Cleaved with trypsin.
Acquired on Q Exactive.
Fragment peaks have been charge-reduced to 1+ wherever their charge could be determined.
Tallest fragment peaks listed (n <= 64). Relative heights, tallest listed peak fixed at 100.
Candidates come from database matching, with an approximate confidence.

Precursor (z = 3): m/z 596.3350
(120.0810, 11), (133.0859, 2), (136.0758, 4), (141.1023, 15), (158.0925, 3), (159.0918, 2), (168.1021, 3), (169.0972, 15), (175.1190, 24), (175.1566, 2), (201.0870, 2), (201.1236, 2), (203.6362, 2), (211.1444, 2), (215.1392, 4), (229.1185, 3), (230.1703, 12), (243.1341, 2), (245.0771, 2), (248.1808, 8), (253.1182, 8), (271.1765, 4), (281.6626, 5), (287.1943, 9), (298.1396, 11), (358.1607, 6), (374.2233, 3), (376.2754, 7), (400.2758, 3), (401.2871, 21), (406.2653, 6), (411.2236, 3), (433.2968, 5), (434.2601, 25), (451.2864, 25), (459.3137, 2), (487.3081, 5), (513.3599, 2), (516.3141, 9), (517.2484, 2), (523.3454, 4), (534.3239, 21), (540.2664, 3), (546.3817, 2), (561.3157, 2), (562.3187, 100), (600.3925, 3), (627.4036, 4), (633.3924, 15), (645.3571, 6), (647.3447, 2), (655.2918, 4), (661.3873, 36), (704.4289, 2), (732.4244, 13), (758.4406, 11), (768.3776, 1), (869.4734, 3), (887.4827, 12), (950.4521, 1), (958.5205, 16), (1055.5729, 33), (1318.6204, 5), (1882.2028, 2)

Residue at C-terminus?
Arginine [R].

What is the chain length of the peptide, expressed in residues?
The peptide has 14 residues.

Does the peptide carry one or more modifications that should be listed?
Yes, namely a TMT 6/10/11-plex tag on the N-terminus.

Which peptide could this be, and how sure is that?
[+229.1629]-GFQVAPAELEDLIR
How sure: 99%
Competing matches: none found

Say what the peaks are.
120.08 (immonium F); 141.10 (int. AP-CO); 158.09 (y1-NH3); 169.10 (int. AP); 175.12 (y1); 201.09 (int. AE); 201.12 (int. DL-CO); 215.14 (int. EL-CO); 229.12 (int. DL); 230.17 (intact tag); 243.13 (int. EL); 245.08 (int. ED); 271.18 (y2-NH3); 287.19 (b1); 298.14 (int. PAE); 358.16 (int. LED); 401.29 (y3); 406.27 (a2); 411.22 (int. PAEL); 434.26 (b2); 516.31 (y4); 534.32 (a3); 540.27 (int. PAELE); 562.32 (b3); 633.39 (a4); 645.36 (y5); 655.29 (int. PAELED); 661.39 (b4); 704.43 (a5); 732.42 (b5); 758.44 (y6); 869.47 (y7-H2O); 887.48 (y7); 958.52 (y8); 1055.57 (y9)